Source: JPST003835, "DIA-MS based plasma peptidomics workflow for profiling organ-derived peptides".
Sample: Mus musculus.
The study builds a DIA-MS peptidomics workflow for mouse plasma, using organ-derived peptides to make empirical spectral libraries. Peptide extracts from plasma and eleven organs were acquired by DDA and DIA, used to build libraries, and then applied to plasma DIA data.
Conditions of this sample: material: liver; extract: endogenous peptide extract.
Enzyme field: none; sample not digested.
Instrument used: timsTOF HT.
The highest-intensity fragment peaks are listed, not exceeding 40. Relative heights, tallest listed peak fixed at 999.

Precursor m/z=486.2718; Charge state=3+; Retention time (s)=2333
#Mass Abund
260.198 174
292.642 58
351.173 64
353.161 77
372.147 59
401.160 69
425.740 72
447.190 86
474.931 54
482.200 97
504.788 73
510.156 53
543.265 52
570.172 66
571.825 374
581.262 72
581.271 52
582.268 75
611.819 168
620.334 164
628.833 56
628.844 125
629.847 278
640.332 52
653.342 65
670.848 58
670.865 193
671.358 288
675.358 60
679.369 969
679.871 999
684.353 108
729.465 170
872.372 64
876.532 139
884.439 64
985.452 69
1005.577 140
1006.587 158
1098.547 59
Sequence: VTNHEFGWLLLK
Est. probability: 99%
Alternatives: none
Modifications: none | Formula: C70H105N17O17 | Explained intensity: 60% | Bonds covered: 7 of 11 | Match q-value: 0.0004 | Observed mass: 1455.794 Da | Order not fixed by the main ion series: G7-L10, L11-K12
Matched peaks:
ion	m/z
y2	260.198
internal-TNHE	482.200
y9++	571.825
b5	581.271
y10-NH3++	620.334
y10++	628.844
y11-NH3++	670.848
y11++	679.369
y11++ iso1	679.871
y6	729.465
y7	876.532
y8	1005.577
y8 iso1	1006.587